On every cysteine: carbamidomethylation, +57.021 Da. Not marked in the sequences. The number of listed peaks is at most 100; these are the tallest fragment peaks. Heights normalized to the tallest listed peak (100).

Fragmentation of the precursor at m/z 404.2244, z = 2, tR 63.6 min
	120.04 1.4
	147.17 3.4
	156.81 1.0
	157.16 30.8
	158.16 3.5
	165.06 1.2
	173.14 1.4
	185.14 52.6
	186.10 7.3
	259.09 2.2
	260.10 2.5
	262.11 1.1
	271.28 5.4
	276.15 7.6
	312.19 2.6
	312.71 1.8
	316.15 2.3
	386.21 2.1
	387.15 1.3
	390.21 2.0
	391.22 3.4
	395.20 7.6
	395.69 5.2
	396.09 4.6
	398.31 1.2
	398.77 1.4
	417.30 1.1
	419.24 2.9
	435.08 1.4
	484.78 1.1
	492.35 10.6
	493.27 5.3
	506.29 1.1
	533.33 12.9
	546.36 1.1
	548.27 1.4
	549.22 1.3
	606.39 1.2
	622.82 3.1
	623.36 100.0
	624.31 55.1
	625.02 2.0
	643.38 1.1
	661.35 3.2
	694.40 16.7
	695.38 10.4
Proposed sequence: LAMTMLK [confident]
Molecular formula: C35H66N8O9S2 | Mass error: -6.4 ppm | Matched intensity: 60% | Cleavages seen: 6 of 6 | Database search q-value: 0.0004 | Source protein: Annexin (AB1Y20_001796, A0AB34KEK0) | Position in protein: 569-575 | Organism: Prymnesium parvum | Order taken from the database: none
Peak identities: y1 at 147.17, y2 at 260.10, y3 at 391.22, y4 at 492.35, y5 at 623.36, y5 2+ at 312.19, y6 at 694.40, b2 at 185.14, b3 at 316.15, b6 at 661.35, a2 at 157.16, p-H2O 2+ at 395.20

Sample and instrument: The material is from Prymnesium parvum. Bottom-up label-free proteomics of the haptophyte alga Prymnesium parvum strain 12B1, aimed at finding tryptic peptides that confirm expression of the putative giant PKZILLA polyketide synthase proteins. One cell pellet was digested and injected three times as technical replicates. Sample details: strain: 12B1; material: lyophilized cell pellet; extract: tryptic peptides (urea/SDS lysate). For digestion, trypsin was used. Data were collected with CID fragmentation on Orbitrap Fusion. Fragment masses are of low resolution, good to about 0.5 m/z.